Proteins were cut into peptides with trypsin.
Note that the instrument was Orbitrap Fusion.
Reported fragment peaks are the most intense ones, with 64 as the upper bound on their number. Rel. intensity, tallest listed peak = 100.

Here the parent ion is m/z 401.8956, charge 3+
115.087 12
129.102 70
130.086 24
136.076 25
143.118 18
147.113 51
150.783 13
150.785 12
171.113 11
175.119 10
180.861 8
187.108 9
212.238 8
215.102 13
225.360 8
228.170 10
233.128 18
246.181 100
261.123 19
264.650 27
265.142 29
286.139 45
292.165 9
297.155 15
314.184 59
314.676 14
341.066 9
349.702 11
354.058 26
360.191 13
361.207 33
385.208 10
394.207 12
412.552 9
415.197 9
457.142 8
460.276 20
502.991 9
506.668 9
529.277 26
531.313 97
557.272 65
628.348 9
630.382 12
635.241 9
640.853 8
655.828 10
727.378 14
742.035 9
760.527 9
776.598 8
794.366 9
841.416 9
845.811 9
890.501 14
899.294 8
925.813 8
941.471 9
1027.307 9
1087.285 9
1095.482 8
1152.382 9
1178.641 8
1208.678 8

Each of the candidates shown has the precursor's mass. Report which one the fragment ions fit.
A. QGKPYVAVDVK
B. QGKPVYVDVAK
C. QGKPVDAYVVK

Option: A; peptide: QGKPYVAVDVK.

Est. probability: 0.99
Identified fragments:
- y2, 246.181
- y5, 531.313
- y1-H2O, 129.102
- b5-NH3, 557.272
- b3, 314.184
- y1, 147.113
- AVD internal, 286.139
- y3, 361.207
- immonium Y, 136.076
- y1-NH3, 130.086
- y4, 460.276
- PY internal, 261.123
- PY-CO internal, 233.128
- VA-CO internal, 143.118
- b3-NH3, 297.155
- b7-NH3, 727.378
- y8, 890.501
- VD internal, 215.102
- PYV internal, 360.191
- b4-NH3, 394.207
- y6, 630.382
- VA internal, 171.113
- VAVD internal, 385.208
- y2-H2O, 228.170
- b9-NH3, 941.471
- VD-CO internal, 187.108